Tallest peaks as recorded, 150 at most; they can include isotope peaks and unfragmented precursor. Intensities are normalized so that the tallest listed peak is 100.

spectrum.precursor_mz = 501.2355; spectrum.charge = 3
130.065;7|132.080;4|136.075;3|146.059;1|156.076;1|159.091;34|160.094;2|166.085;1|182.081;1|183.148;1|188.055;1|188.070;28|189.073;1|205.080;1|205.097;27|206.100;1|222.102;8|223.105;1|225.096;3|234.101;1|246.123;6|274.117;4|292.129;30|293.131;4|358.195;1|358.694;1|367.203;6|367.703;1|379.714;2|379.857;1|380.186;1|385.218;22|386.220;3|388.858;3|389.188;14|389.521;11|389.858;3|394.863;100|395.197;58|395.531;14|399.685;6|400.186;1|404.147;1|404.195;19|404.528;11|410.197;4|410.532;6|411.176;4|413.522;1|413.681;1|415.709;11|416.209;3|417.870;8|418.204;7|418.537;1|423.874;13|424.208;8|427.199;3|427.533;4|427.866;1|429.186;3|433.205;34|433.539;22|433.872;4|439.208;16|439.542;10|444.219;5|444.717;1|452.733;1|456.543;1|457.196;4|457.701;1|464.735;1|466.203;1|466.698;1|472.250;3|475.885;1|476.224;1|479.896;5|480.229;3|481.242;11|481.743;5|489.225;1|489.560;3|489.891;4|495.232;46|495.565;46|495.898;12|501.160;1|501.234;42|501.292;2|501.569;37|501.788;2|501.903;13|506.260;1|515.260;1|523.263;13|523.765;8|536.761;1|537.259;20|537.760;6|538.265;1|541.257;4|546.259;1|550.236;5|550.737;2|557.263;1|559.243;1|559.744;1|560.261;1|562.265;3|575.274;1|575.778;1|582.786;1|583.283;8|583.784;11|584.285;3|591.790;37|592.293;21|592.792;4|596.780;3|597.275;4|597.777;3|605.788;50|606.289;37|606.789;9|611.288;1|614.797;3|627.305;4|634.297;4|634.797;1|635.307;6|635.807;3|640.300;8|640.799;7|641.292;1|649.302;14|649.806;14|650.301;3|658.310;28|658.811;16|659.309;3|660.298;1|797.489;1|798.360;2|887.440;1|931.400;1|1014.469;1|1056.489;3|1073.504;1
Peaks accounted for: 205.097 -> y1 | 292.129 -> y2 | 429.186 -> y3 | 559.243 -> y9++ | 385.218 -> b3 | 472.250 -> b4 | 358.195 -> b6++ | 415.709 -> b7++ | 444.219 -> b8++ | 1073.504 -> b9 | 537.259 -> b9++ | 605.788 -> b10++ | 649.302 -> b11++ | 274.117 -> y2-H2O | 411.176 -> y3-H2O | 550.236 -> y9-H2O++ | 1056.489 -> b9-NH3 | 596.780 -> b10-H2O++ | 597.275 -> b10-NH3++ | 640.300 -> b11-H2O++ | 495.232 -> parent-H2O+++ | 501.234 -> parent+++ | 159.091 -> Imm-W | 160.094 -> Imm-W M+1 | 206.100 -> y1 M+1 | 293.131 -> y2 M+1 | 386.220 -> b3 M+1 | 416.209 -> b7++ M+1 | 444.717 -> b8++ M+1 | 495.565 -> parent-H2O+++ M+1 | 495.898 -> parent-H2O+++ M+2 | 501.569 -> parent+++ M+1 | 501.903 -> parent+++ M+2 | 537.760 -> b9++ M+1 | 538.265 -> b9++ M+2 | 550.737 -> y9-H2O++ M+1 | 559.744 -> y9++ M+1 | 597.777 -> b10-NH3++ M+1 | 606.289 -> b10++ M+1 | 606.789 -> b10++ M+2 | 640.799 -> b11-H2O++ M+1 | 649.806 -> b11++ M+1
Proposed sequence: RLDSSRDGWHSW [0.99]
Modified residues: none | Theoretical neutral mass: 1500.6858 Da | Share of listed intensity explained: 43% | Bonds covered: 8 of 11 | Organism: Mus musculus | Observed mass: 1500.685 Da

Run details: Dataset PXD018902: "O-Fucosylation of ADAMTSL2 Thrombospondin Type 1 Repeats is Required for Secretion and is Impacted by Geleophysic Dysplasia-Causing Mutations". The specimen is from Mus musculus. Sample details: strain: HEK293T (expression host); material: purified recombinant ADAMTSL2-Myc-6xHis protein. The protease here was chymotrypsin. Spectra were recorded on Q Exactive using HCD fragmentation.